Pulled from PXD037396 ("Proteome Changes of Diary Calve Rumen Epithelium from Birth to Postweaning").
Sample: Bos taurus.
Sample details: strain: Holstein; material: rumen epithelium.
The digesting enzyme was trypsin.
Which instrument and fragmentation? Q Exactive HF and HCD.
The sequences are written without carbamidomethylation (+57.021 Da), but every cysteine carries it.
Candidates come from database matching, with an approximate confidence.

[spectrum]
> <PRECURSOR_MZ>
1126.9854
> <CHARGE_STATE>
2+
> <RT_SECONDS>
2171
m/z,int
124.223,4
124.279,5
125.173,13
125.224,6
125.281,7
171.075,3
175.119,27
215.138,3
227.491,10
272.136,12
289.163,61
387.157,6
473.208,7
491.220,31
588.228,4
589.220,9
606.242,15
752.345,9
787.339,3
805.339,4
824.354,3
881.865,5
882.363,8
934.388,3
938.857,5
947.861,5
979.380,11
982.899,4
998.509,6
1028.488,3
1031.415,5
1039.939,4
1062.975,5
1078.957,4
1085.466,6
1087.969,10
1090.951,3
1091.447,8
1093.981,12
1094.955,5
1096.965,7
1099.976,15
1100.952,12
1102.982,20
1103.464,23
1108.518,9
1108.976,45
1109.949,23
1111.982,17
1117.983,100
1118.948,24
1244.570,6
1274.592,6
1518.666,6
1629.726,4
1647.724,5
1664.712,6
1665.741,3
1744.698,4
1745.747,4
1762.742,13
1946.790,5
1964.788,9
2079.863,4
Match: EIVNVGHSFHVNFEDSDNR with a calcium ion in place of two protons (+37.947 Da); the site is not settled (confidence 40%)
Precursor neutral mass: 2251.956 Da
Interpreted peaks:
parent-H2O++	1117.983
y2+	289.163
y4+	491.220
y1+	175.119
y5+	606.242
b15+	1762.742
y2-NH3+	272.136
y8-NH3+	979.380
b17+	1964.788
y5-NH3+	589.220
y7+	882.363
y4-H2O+	473.208
y3-NH3+	387.157
b13+	1518.666
b15++	881.865
b14+	1647.724
b17-H2O+	1946.790
b18-NH3++	1031.415
y5-H2O+	588.228
b18++	1039.939
b17++	982.899
b14-H2O+	1629.726
b15-NH3+	1745.747
b7+	787.339
b14++	824.354